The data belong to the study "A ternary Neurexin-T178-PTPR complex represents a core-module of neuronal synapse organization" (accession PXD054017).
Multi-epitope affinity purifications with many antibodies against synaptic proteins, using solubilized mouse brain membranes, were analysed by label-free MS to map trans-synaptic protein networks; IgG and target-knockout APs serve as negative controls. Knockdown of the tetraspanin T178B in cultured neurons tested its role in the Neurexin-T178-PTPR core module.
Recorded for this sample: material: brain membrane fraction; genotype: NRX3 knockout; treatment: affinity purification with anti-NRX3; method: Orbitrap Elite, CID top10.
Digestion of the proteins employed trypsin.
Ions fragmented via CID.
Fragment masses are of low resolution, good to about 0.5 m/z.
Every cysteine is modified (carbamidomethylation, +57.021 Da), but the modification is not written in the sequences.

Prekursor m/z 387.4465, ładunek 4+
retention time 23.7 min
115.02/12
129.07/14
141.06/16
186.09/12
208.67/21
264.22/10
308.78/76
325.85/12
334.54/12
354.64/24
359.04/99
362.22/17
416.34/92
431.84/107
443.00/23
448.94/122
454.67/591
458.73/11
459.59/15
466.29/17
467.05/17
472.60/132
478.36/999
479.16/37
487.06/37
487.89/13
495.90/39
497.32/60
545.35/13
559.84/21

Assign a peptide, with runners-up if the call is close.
{"GGADKQQMDAELRK": "99%"}

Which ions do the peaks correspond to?
y3(2+): 208.67
y5(2+): 308.78
y3: 416.34
y7(2+): 431.84
y11-18(3+) or y11-17(3+): 448.94
y11(3+): 454.67
y12-18(3+) or y12-17(3+): 472.60
y12(3+): 478.36
y8(2+): 495.90
y13(3+): 497.32
y9(2+): 559.84

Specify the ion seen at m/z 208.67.
You are looking at y3(2+) at m/z 208.67, which corresponds to the last 3 residues (LRK), charge 2+.

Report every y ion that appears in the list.
y3, y5, y7, y8, y9, y11, y12 and y13.